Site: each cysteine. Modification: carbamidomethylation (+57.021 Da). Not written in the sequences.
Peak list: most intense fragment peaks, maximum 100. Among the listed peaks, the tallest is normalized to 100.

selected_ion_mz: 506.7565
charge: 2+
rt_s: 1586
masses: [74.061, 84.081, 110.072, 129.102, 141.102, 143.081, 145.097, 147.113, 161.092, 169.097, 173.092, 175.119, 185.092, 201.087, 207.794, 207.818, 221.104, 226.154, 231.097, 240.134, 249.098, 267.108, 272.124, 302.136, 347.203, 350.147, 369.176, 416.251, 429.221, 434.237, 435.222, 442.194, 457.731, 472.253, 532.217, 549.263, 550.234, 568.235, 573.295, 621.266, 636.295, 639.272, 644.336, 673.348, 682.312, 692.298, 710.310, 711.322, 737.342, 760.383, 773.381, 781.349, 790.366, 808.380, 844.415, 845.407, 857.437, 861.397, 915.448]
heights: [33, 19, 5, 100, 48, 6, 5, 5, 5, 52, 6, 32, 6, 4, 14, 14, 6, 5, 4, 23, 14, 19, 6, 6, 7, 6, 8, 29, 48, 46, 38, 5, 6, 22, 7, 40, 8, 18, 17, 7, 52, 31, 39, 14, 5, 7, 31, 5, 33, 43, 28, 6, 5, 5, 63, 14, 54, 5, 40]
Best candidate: PAAEATPAER
Probability correct: 99%
Formula: C42H69N13O16; Precursor error: -0.1 ppm; Backbone bonds with an ion: 7 of 9; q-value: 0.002; Protein's organism: Amycolatopsis mediterranei; Residues whose order the peaks leave open: P7-E9
Identified fragments: 844.415 (y8); 169.097 (b2); 141.102 (a2); 915.448 (y9); 644.336 (y6); 74.061 (immonium T); 175.119 (y1); 773.381 (y7); 240.134 (b3); 472.253 (y4); 573.295 (y5); 369.176 (b4); 302.136 (internal-EAT); 272.124 (internal-AAE)

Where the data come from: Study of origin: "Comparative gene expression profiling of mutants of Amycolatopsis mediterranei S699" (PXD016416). The biological material was derived from Amycolatopsis mediterranei S699. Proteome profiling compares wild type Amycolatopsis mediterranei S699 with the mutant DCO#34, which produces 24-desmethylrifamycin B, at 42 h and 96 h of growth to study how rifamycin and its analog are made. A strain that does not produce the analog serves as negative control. Sample conditions: material: cells. The digest was prepared with trypsin. Acquired on Q Exactive.